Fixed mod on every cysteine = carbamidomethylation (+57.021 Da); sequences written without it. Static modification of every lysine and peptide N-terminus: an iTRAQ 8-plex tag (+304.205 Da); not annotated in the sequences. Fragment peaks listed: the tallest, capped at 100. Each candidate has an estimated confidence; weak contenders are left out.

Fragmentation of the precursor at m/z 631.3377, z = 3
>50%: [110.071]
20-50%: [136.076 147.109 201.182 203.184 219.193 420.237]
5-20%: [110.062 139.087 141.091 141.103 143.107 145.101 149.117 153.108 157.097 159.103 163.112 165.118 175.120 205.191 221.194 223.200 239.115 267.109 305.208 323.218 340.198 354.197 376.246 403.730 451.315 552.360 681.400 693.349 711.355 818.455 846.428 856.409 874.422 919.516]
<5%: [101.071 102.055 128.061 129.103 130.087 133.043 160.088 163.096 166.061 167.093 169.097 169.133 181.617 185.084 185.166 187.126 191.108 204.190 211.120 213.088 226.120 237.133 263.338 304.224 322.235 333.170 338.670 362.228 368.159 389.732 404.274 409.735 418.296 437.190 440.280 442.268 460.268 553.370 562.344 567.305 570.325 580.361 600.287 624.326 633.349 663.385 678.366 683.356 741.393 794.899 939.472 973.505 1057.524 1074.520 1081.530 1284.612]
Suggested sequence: N[Deamidated]FGSYVTHETK
ID confidence: high, 99%
PTMs: deamidation on N1 | Molecular formula: C71[13C]14H130N20[15N]2O26 | Calculated mass: 1890.9937 Da | Precursor mass error: -1.3 ppm | Cleavages seen: 10 of 10 | Measured neutral mass: 1890.991 Da | Order taken from the database: none
What each peak is:
y1 +K: 451.315
y2 +T: 552.360
y3 +E: 681.400
y4 +H: 818.455
y4 2+: 409.735
y5 +T: 919.516
y5 2+: 460.268
b1 +N[Deamidated]: 420.237
b2 +F: 567.305
b3 +G: 624.326
b4 +S: 711.355
b5 +Y: 874.422
b6 +V: 973.505
b7 +T: 1074.520
y3-H2O: 663.385
b4-H2O: 693.349
b5-H2O: 856.409
b7-NH3: 1057.524
a5: 846.428
immonium E: 102.055
immonium H: 110.071
immonium Y: 136.076

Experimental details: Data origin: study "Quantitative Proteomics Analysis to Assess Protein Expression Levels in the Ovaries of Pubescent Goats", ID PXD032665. Organism of origin: Capra hircus. Sample details: strain: Anhui white goat; material: ovary; itraq mix: prepubertal and pubertal ovaries. enzyme=trypsin. Instrument | Q Exactive HF.